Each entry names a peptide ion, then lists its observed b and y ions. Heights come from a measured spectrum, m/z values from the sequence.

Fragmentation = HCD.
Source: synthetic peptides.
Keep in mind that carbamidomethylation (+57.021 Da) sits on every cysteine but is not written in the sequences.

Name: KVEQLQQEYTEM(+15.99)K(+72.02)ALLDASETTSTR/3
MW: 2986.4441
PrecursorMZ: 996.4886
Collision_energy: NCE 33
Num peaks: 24
175.119 79 y1
357.213 6 b3
363.199 8 y3
464.246 10 y4
485.272 6 b4
565.294 21 y5
598.356 8 b5
694.337 21 y6
726.414 13 b6
781.369 33 y7
852.406 53 y8
854.473 6 b7
862.414 10 b13++
897.933 8 b14++
954.475 21 b15++
967.433 100 y9
983.516 13 b8
1080.517 80 y10
1146.579 15 b9
1193.601 58 y11
1247.627 12 b10
1264.638 41 y12
1376.669 9 b11
1464.754 9 y13

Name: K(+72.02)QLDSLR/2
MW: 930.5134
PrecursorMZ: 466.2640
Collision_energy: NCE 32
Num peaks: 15
175.119 17 y1
245.635 1 y4++
279.150 1 b4++
288.203 3 y2
329.182 34 b2
366.206 1 y6++
375.235 28 y3
379.208 1 b6++
442.266 7 b3
490.262 28 y4
557.293 2 b4
603.346 100 y5
644.325 1 b5
731.405 41 y6
757.409 1 b6

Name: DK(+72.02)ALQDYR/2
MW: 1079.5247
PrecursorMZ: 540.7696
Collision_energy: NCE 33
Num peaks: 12
175.119 10 y1
316.150 35 b2
338.182 65 y2
383.198 1 y6++
387.187 31 b3
453.209 10 y3
483.256 1 y7++
500.271 1 b4
581.268 23 y4
694.352 42 y5
765.389 100 y6
965.505 1 y7